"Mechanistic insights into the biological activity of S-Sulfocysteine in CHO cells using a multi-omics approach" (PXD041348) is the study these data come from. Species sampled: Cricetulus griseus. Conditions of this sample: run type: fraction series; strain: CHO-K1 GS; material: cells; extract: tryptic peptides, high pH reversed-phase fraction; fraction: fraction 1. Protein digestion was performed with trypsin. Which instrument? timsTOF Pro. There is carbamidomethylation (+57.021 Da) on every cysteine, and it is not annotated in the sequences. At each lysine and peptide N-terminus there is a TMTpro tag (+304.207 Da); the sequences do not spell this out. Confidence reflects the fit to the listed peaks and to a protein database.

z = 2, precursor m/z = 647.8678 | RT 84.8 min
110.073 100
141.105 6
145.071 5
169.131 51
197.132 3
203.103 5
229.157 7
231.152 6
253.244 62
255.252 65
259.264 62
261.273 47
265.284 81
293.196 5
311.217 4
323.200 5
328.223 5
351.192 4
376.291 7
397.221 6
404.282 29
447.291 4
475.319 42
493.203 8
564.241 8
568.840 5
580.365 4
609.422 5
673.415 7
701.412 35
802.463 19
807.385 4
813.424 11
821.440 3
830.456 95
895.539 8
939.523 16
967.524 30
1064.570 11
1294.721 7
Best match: VAPEEHPVL 99%
Modified residues: only the fixed ones
Formula: C53[13C]7H96N12[15N]2O17
Monoisotopic mass: 1293.7253 Da
Bonds covered: 6 of 8
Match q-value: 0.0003
Specificity: one end was not made by the enzyme
Order not fixed by the main ion series: P3-E4, V8-L9
Fragment assignments: 110.07: imm(H) | 328.22: y3 | 376.29: a1 | 404.28: b1 | 475.32: b2 | 493.20: internal PEEH | 673.42: a4 | 701.41: b4 | 802.46: a5 | 830.46: b5 | 939.52: a6 | 967.52: b6 | 1064.57: b7